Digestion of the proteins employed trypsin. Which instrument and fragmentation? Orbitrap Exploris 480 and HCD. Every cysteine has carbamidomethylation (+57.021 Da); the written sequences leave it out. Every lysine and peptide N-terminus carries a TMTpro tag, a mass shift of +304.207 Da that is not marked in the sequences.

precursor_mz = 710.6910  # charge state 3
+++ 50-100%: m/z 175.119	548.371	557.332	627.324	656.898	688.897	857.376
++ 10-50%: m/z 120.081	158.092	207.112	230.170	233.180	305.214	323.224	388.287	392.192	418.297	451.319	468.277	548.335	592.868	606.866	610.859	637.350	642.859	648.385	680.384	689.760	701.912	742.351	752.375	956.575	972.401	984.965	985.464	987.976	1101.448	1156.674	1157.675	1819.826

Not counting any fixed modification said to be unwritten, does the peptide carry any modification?
Yes, it is modified: deamidation on N5.

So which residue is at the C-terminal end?
Arginine, symbol R.

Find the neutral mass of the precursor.
Subtract 1.00728 from the m/z and multiply the result by 3: 2129.051 Da.

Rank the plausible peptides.
1. YKEEN[+0.9840]DDFASFR: 0.99

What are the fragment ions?
857.38 = y7, 627.32 = y5, 175.12 = y1, 742.35 = y6, 972.40 = y8, 305.21 = intact tag, 120.08 = immonium F, 752.38 = b7^2, 468.28 = b1, 637.35 = b5^2, 1101.45 = y9, 392.19 = y3-NH3, 158.09 = y1-NH3

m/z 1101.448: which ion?
m/z 1101.448, ion y9, the last 9 residues (ENDDFASFR), charge 1+.

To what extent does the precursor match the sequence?
The calculated m/z is 710.6927, so the error is -2.4 ppm.

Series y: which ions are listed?
y1, y5, y6, y7, y8 and y9.

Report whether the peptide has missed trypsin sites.
Missed sites: 1, after K2.